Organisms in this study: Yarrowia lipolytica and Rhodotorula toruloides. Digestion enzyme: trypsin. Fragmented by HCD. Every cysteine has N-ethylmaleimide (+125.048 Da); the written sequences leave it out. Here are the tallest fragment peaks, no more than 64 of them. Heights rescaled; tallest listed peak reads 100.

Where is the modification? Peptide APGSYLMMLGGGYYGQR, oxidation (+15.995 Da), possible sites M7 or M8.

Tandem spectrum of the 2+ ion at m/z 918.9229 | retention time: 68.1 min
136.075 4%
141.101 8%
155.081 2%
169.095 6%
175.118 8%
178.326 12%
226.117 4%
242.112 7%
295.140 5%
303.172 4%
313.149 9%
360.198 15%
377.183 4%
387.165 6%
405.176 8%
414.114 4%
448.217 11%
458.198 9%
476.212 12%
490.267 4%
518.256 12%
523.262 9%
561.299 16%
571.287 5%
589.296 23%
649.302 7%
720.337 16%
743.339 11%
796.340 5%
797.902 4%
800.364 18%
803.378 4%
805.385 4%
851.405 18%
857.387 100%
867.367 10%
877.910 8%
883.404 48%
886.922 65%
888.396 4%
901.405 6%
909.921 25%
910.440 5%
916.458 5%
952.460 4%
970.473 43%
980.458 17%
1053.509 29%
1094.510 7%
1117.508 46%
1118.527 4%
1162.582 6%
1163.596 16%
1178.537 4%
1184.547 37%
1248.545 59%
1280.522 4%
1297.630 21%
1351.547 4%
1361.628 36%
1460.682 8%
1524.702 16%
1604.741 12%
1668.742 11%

So it is M8: APGSYLMM(ox)LGGGYYGQR. What is seen for b7 at 720.337 and y10 at 1117.508 fits M8 and does not fit M7.

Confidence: 0.99
Labelled peaks:
  175.118 y1
  303.172 y2
  360.198 y3
  523.262 y4
  743.339 y6
  800.364 y7
  857.387 y8
  970.473 y9
  1117.508 y10
  1248.545 y11
  1361.628 y12
  1524.702 y13
  1668.742 y15
  883.404 y16^2+
  169.095 b2
  226.117 b3
  313.149 b4
  476.212 b5
  589.296 b6
  720.337 b7
  867.367 b8
  980.458 b9
  1094.510 b11
  1053.509 y10-CH4SO
  1184.547 y11-CH4SO
  1297.630 y12-CH4SO
  1604.741 y15-CH4SO
  851.405 y16-CH4SO^2+
  295.140 b4-H2O
  458.198 b5-H2O
  571.287 b6-H2O
  803.378 b8-CH4SO
  916.458 b9-CH4SO
  141.101 a2
  448.217 a5
  561.299 a6
  952.460 a9
  886.922 parent-CH4SO^2+
  909.921 parent-H2O^2+
  155.081 int. PG
  242.112 int. PGS
  405.176 int. PGSY
  518.256 int. PGSYL
  649.302 int. PGSYLM
  136.075 immonium Y